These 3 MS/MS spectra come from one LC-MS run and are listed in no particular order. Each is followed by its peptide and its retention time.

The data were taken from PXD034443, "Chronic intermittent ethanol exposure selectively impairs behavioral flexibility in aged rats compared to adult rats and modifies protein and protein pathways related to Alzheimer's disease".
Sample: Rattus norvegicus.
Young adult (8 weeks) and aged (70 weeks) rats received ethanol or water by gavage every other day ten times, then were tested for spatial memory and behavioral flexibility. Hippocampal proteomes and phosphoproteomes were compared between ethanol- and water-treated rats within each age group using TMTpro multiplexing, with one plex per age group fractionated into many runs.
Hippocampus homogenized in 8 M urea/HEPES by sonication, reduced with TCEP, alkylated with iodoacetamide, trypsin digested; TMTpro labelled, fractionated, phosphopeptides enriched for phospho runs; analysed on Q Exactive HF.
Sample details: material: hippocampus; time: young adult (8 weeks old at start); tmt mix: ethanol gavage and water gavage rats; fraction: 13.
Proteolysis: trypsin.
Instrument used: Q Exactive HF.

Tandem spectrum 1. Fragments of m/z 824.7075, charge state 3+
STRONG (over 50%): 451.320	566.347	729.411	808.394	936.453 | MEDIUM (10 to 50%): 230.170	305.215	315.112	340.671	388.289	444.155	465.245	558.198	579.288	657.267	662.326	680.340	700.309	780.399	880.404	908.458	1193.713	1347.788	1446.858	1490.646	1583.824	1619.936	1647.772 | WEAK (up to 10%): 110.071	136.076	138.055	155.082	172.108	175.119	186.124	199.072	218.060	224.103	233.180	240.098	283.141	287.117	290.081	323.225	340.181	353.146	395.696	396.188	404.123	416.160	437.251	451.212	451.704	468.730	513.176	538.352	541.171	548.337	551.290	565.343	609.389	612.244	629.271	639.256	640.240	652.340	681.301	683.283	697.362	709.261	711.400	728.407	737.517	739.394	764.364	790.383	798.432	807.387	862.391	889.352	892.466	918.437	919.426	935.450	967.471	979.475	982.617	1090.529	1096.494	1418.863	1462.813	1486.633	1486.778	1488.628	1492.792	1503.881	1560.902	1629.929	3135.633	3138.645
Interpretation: [TMTpro]-C[Carbamidomethyl]NTQQPGC[Carbamidomethyl]ENVC[Trioxidation]YDK[TMTpro] (0.90)
Fragment ions: 451.320 -> y1 +K[TMTpro], 566.347 -> y2 +D, 729.411 -> y3 +Y, 880.404 -> y4 +C[Trioxidation], 979.475 -> y5 +V, 465.245 -> b1 +[TMTpro]-C[Carbamidomethyl], 579.288 -> b2 +N, 680.340 -> b3 +T, 808.394 -> b4 +Q, 936.453 -> b5 +Q, 1090.529 -> b7 +PG, 548.337 -> y2-H2O, 711.400 -> y3-H2O, 862.391 -> y4-H2O, 683.283 -> y8-NH3^2, 662.326 -> b3-H2O, 790.383 -> b4-H2O, 918.437 -> b5-H2O, 919.426 -> b5-NH3, 437.251 -> a1, 551.290 -> a2, 652.340 -> a3, 780.399 -> a4, 908.458 -> a5, 155.082 -> int. PG, 218.060 -> int. GC[Carbamidomethyl], 283.141 -> int. QPG, 290.081 -> int. C[Carbamidomethyl]E, 315.112 -> int. PGC[Carbamidomethyl], 404.123 -> int. C[Carbamidomethyl]EN, 444.155 -> int. PGC[Carbamidomethyl]E, 558.198 -> int. PGC[Carbamidomethyl]EN, 657.267 -> int. PGC[Carbamidomethyl]ENV, 136.076 -> imm. Y, 305.215 -> whole tag
Retention time: 48.8 min

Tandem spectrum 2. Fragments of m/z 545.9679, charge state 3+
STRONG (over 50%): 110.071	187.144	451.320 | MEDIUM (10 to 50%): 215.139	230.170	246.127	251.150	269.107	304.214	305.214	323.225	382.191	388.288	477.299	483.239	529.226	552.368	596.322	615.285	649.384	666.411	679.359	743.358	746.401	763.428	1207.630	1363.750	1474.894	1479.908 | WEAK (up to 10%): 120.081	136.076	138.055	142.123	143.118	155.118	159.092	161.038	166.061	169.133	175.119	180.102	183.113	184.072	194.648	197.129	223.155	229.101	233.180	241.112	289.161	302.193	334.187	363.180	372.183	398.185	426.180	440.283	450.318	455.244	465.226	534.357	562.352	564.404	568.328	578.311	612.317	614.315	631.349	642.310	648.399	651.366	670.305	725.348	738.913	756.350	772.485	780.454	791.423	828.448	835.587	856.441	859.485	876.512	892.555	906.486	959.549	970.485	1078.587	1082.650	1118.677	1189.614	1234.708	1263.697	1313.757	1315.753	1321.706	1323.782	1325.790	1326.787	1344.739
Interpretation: TIMHLM[Oxidation]INNTK[TMTpro] (0.99)
Fragment ions: 451.320 -> y1 +K[TMTpro], 552.368 -> y2 +T, 666.411 -> y3 +N, 780.454 -> y4 +N, 215.139 -> b2 +TI, 483.239 -> b4 +MH, 596.322 -> b5 +L, 743.358 -> b6 +M[Oxidation], 372.183 -> b6^2, 856.441 -> b7 +I, 970.485 -> b8 +N, 534.357 -> y2-H2O, 648.399 -> y3-H2O, 649.384 -> y3-NH3, 763.428 -> y4-NH3, 876.512 -> y5-NH3, 568.328 -> y7-H2O^2, 197.129 -> b2-H2O, 465.226 -> b4-H2O, 578.311 -> b5-H2O, 679.359 -> b6-CH4SO, 725.348 -> b6-H2O, 363.180 -> b6-H2O^2, 906.486 -> b8-CH4SO, 187.144 -> a2, 455.244 -> a4, 828.448 -> a7, 223.155 -> int. HL-CO, 241.112 -> int. MH-CO, 251.150 -> int. HL, 269.107 -> int. MH, 382.191 -> int. IMH, 398.185 -> int. HLM[Oxidation], 529.226 -> int. MHLM[Oxidation], 110.071 -> imm. H, 305.214 -> whole tag
Retention time: 44.2 min

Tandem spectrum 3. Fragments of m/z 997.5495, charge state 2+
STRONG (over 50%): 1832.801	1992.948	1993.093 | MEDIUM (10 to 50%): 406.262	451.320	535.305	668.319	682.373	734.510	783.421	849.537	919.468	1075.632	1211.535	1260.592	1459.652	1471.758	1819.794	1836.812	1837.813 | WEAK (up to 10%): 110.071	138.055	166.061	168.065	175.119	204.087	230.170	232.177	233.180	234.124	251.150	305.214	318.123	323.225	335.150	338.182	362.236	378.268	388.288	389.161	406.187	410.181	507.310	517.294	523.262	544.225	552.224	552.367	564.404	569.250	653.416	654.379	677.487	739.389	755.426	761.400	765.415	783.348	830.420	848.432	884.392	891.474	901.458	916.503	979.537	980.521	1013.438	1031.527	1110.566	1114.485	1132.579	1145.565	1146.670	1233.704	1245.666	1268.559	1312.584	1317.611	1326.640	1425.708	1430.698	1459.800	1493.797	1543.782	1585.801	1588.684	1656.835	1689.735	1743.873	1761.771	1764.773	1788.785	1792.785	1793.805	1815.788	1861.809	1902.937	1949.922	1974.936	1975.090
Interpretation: [TMTpro]-TEPESAPEN[Deamidated]GILK[TMTpro] (0.99)
Fragment ions: 451.320 -> y1 +K[TMTpro], 564.404 -> y2 +L, 677.487 -> y3 +I, 734.510 -> y4 +G, 849.537 -> y5 +N[Deamidated], 1075.632 -> y7 +PE, 1146.670 -> y8 +A, 1233.704 -> y9 +S, 1459.800 -> y11 +PE, 406.262 -> b1 +[TMTpro]-T, 535.305 -> b2 +E, 761.400 -> b4 +PE, 848.432 -> b5 +S, 919.468 -> b6 +A, 1145.565 -> b8 +PE, 1260.592 -> b9 +N[Deamidated], 1317.611 -> b10 +G, 1430.698 -> b11 +I, 1543.782 -> b12 +L, 517.294 -> b2-H2O, 830.420 -> b5-H2O, 901.458 -> b6-H2O, 378.268 -> a1, 507.310 -> a2, 891.474 -> a6, 305.214 -> whole tag
Retention time: 57.8 min